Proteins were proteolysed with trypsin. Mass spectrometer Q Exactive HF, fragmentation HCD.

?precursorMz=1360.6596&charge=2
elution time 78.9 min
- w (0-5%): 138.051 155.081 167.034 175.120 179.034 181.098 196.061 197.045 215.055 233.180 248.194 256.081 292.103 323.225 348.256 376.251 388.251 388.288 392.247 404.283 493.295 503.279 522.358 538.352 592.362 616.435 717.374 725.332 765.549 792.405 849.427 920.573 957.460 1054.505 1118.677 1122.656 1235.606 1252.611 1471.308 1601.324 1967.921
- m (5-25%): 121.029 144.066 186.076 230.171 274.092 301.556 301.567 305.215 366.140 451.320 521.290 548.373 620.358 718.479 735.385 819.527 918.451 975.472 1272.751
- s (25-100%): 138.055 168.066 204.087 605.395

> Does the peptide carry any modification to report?
Reportable modification: yes; a TMTpro tag on the N-terminus, phosphorylation on S7, phosphorylation on T11 and a TMTpro tag on K21.

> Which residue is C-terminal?
Residue: lysine (K).

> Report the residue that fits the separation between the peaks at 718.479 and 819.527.
Observed 101.048, residue mass 101.048, matched to threonine (T).

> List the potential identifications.
1. (+304.21)-SEVDGGS(+79.97)GPPT(+79.97)PGPTTTLGPK(+304.21) (confident, 99%)

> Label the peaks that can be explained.
305.215 → intact tag
392.247 → b1
451.320 → y1
493.295 → a2
503.279 → b2-H2O
521.290 → b2
548.373 → y2
592.362 → a3
605.395 → y3
620.358 → b3
717.374 → b4-H2O
718.479 → y4
735.385 → b4
792.405 → b5
819.527 → y5
849.427 → b6
918.451 → b7-H3PO4
920.573 → y6
975.472 → b8-H3PO4
1118.677 → y8
1272.751 → y10
1967.921 → y17-H2O

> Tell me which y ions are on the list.
y1, y2, y3, y4, y5, y6, y8 and y10.

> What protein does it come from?
Snf2-related CREBBP activator protein (Srcap, A0A087WQ44), residues 573 to 593 (other genes whose proteins hold it: 1).